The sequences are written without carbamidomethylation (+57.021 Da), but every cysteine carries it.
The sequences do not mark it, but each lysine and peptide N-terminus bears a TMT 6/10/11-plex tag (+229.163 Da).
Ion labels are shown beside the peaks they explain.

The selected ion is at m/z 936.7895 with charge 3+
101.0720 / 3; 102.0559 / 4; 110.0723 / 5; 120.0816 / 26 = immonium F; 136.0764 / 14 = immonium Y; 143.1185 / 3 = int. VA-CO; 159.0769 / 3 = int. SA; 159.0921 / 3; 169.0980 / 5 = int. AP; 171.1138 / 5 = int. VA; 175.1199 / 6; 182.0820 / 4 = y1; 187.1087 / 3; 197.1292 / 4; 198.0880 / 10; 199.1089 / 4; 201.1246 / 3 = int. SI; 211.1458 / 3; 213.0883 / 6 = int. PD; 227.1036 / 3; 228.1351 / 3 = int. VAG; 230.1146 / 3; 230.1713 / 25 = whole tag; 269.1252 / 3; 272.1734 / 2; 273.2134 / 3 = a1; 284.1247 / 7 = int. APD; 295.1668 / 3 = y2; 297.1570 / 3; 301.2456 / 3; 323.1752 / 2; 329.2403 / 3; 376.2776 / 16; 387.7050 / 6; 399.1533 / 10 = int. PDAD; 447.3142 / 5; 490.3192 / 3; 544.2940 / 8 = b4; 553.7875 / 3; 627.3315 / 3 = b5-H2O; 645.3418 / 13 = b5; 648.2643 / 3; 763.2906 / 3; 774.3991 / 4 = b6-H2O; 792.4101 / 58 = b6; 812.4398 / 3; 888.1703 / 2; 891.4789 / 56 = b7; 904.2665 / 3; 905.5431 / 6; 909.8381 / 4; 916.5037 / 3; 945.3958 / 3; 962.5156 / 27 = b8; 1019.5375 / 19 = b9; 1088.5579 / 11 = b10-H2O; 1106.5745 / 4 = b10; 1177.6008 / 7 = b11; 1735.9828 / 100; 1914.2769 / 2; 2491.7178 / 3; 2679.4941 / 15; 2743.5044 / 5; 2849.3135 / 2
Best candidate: AGADTFVAGSAVFGAPDADGGYSSILY (90%)
Mods: only the fixed ones; Molecular formula: C124[13C]4H187N28[15N]O42; Calculated monoisotopic mass: 2807.3493 Da; Precursor mass error: -0.9 ppm; Cleavages seen: 10 of 26; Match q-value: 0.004; Protein's organism: Cupriavidus necator; Stretches of unproven order: A1-D4, V12-I25

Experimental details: The specimen is from Cupriavidus necator H16. Experimental condition: strain: H16; material: cells. The protease used was trypsin. The data come from Q Exactive. Peaks come from MaxQuant's processed lists, in which most multiply charged fragments are given as 1+.